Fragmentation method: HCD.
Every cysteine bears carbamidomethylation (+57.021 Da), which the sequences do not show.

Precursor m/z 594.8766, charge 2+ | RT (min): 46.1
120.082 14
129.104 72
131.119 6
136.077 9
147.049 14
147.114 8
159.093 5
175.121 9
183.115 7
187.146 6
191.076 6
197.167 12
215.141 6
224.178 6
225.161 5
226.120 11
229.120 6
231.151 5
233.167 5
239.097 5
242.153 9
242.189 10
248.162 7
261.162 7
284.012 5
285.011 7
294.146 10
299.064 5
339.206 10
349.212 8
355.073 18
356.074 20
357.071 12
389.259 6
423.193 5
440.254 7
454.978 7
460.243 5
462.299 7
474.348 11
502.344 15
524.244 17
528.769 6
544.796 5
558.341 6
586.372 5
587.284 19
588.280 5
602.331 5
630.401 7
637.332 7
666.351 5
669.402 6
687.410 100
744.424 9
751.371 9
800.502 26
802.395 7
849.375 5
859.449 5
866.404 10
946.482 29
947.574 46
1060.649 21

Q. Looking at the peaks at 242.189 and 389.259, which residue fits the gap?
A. Spacing 147.070 -> phenylalanine (F), residue mass 147.068.

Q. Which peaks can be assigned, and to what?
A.
| m/z | ion |
|---|---|
| 120.082 | immonium F |
| 129.104 | y1-H2O |
| 147.114 | y1 |
| 224.178 | b2-H2O |
| 225.161 | b2-NH3 |
| 242.189 | b2 |
| 248.162 | y2 |
| 339.206 | internal IPQ |
| 349.212 | y3 |
| 389.259 | b3 |
| 440.254 | internal PQIT |
| 462.299 | y4 |
| 474.348 | a4 |
| 502.344 | b4 |
| 669.402 | y6-H2O |
| 687.410 | y6 |
| 800.502 | y7 |
| 947.574 | y8 |
| 1060.649 | y9 |

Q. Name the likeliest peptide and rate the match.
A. KLFIPQITTK
Certainty: secure, 99%